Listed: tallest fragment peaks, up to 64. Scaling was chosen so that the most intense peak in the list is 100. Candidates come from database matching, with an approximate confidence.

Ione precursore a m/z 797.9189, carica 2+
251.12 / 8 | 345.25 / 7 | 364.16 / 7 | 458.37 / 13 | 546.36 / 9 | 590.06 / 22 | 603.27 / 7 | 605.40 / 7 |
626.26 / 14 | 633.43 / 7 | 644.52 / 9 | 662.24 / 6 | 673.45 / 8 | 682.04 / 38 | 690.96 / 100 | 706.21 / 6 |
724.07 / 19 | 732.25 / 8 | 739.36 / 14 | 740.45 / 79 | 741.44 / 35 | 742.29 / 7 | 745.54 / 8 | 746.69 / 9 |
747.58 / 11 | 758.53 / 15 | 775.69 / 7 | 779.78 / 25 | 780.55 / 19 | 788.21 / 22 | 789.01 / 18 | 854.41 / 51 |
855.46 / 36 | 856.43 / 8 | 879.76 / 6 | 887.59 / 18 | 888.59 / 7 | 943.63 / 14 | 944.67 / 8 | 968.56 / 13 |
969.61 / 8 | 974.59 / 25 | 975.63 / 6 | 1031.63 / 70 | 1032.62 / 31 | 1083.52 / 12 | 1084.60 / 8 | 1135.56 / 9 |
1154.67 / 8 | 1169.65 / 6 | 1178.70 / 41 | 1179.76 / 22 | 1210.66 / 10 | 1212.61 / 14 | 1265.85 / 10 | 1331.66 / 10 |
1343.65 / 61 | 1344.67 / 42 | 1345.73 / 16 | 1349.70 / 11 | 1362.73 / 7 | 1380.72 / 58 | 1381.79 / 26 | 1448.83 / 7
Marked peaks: 345.25: y3, 458.37: y4, 644.52: y6, 758.53: y7, 887.59: y8, 974.59: y9, 1031.63: y10, 1178.70: y11, 590.06: y11++, 1265.85: y12, 633.43: y12++, 1380.72: y13, 690.96: y13++, 747.58: y14++, 1349.70: b13, 1448.83: b14, 1362.73: y13-H2O, 682.04: y13-H2O++, 546.36: b5-H2O, 603.27: b6-H2O, 1331.66: b13-H2O, 888.59: y8 13C, 975.63: y9 13C, 1032.62: y10 13C, 1179.76: y11 13C, 1381.79: y13 13C
Peptide matches:
  TIN(deam)SFGSENSVLVVK - secure
Mods: deamidation on N3; Chemical formula: C70H115N17O25; Calculated mass: 1593.8250 Da; Matched intensity: 47%; Backbone bonds with an ion: 13 of 14; Measured neutral mass: 1593.823 Da

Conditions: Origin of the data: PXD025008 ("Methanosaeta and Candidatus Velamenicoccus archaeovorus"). Sample details: run type: fraction series; organism: Methanosaeta and Candidatus Velamenicoccus archaeovorus (enrichment culture); material: cells; medium: methanogenic medium with limonene as carbon source; extract: 10 000 S pellet (10kS cells); fraction: gel slice 10. Cleavage enzyme: trypsin. Mass spectrometer: LTQ Orbitrap Velos. Fragmentation method: CID. Low-resolution MS/MS; allow 0.5 m/z on fragment masses.